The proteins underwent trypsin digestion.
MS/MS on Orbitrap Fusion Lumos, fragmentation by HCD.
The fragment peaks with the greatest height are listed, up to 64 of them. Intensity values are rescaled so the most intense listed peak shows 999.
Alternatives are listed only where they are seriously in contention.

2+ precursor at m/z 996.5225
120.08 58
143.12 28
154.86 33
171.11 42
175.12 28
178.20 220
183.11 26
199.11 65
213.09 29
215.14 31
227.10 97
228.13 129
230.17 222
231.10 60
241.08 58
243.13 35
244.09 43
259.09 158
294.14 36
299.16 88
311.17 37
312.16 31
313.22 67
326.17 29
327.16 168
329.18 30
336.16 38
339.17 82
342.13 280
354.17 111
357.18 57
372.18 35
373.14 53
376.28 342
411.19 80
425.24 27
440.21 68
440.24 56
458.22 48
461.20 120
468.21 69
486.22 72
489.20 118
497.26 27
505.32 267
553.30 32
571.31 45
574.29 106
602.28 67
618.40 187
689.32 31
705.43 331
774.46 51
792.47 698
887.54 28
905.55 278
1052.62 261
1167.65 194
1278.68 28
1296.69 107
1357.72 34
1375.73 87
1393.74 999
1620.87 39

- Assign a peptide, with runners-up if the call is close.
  {"EELGGLPEDFLSSLEK(tmt)": "firm"}

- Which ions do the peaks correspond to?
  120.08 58 imm. F
143.12 28 int. LG-CO
154.86 33 unassigned
171.11 42 int. LG
175.12 28 unassigned
178.20 220 unassigned
183.11 26 unassigned
199.11 65 int. PE-CO
213.09 29 unassigned
215.14 31 int. EL-CO
227.10 97 int. PE
228.13 129 int. LGG
230.17 222 tag ion
231.10 60 a2
241.08 58 b2-H2O
243.13 35 int. EL
244.09 43 unassigned
259.09 158 b2
294.14 36 unassigned
299.16 88 unassigned
311.17 37 unassigned
312.16 31 unassigned
313.22 67 unassigned
326.17 29 unassigned
327.16 168 unassigned
329.18 30 unassigned
336.16 38 unassigned
339.17 82 unassigned
342.13 280 int. PED
354.17 111 b3-H2O
357.18 57 int. ELGG
372.18 35 b3
373.14 53 unassigned
376.28 342 y1
411.19 80 b4-H2O
425.24 27 unassigned
440.21 68 unassigned
440.24 56 unassigned
458.22 48 a5
461.20 120 unassigned
468.21 69 b5-H2O
486.22 72 b5
489.20 118 int. PEDF
497.26 27 unassigned
505.32 267 y2
553.30 32 unassigned
571.31 45 unassigned
574.29 106 unassigned
602.28 67 int. PEDFL
618.40 187 y3
689.32 31 int. PEDFLS
705.43 331 y4
774.46 51 y5-H2O
792.47 698 y5
887.54 28 y6-H2O
905.55 278 y6
1052.62 261 y7
1167.65 194 y8
1278.68 28 y9-H2O
1296.69 107 y9
1357.72 34 unassigned
1375.73 87 y10-H2O
1393.74 999 y10
1620.87 39 y13

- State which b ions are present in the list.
  b2, b3 and b5.

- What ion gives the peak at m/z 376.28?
  m/z 376.28 is y1: the last residue (K), charge 1+.